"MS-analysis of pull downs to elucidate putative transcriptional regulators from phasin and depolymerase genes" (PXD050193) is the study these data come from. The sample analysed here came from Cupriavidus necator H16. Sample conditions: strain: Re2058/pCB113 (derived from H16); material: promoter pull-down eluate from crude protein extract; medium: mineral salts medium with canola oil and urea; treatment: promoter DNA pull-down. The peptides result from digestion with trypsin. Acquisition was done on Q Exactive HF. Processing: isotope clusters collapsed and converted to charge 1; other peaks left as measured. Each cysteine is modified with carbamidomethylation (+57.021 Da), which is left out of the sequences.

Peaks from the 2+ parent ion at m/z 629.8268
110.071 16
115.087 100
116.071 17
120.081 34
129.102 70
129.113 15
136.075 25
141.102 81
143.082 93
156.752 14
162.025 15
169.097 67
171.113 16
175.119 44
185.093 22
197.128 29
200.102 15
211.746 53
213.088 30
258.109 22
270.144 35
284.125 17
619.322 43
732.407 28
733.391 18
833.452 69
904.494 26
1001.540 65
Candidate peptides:
#1 AADPATIEAMLR, probability 0.99
Formula: C53H91N15O18S
Precursor mass error: +0.3 ppm
Cleavages seen: 7 of 11
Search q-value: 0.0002
Protein: BolA family transcriptional regulator (H16_A1515, Q0KBH4)
Organism: Cupriavidus necator
Neutral mass: 1257.639 Da
Residues the ladder does not order: E8-L11
Peak assignments:
110.071 16 ?
115.087 100 a2
116.071 17 ?
120.081 34 ?
129.102 70 ?
129.113 15 immonium R
136.075 25 ?
141.102 81 int(PA-CO)
143.082 93 b2
156.752 14 ?
162.025 15 ?
169.097 67 int(PA)
171.113 16 ?
175.119 44 y1
185.093 22 int(DP-CO)
197.128 29 ?
200.102 15 ?
211.746 53 ?
213.088 30 int(DP)
258.109 22 b3
270.144 35 int(PAT)
284.125 17 int(ADP)
619.322 43 y5
732.407 28 y6
733.391 18 ?
833.452 69 y7
904.494 26 y8
1001.540 65 y9